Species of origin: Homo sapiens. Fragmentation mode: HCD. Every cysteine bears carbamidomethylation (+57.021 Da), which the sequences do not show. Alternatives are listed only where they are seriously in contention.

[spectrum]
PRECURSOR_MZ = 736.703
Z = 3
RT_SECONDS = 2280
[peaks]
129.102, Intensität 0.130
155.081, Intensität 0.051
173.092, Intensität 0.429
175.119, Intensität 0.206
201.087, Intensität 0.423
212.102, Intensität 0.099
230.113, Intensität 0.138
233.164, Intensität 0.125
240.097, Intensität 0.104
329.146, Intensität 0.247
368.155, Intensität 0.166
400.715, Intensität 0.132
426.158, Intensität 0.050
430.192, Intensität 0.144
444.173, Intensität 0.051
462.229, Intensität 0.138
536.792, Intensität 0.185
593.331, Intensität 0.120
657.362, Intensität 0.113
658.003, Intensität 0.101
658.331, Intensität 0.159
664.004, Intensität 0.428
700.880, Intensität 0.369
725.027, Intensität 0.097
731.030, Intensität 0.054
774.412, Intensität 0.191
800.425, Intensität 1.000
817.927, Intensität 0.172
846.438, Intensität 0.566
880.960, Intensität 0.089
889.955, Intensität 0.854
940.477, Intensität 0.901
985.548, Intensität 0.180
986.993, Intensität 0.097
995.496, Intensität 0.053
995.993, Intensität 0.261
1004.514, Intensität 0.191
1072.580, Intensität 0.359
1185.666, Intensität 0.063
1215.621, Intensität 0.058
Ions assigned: [(173.092, "a2"), (175.119, "y1"), (201.087, "b2"), (212.102, "internal-QT-18"), (230.113, "internal-QT"), (329.146, "b3"), (400.715, "y7(2+)"), (430.192, "b4"), (462.229, "y4"), (536.792, "y10(2+)"), (593.331, "y11(2+)"), (657.362, "y12(2+)"), (700.880, "y13(2+)"), (731.030, "precursor-17(3+)"), (774.412, "y14(2+)"), (800.425, "y7"), (817.927, "y15(2+)"), (846.438, "y16(2+)"), (880.960, "y17-18(2+)"), (889.955, "y17(2+)"), (940.477, "y18(2+)"), (985.548, "y9"), (995.496, "y19-18(2+)"), (995.993, "y19-17(2+)"), (1004.514, "y19(2+)"), (1072.580, "y10"), (1185.666, "y11")]
Ranked matches:
#1 AEQTSGSFSQLSGKPQLTADR (99%)
Bond coverage: 14 of 20
Organism: Homo sapiens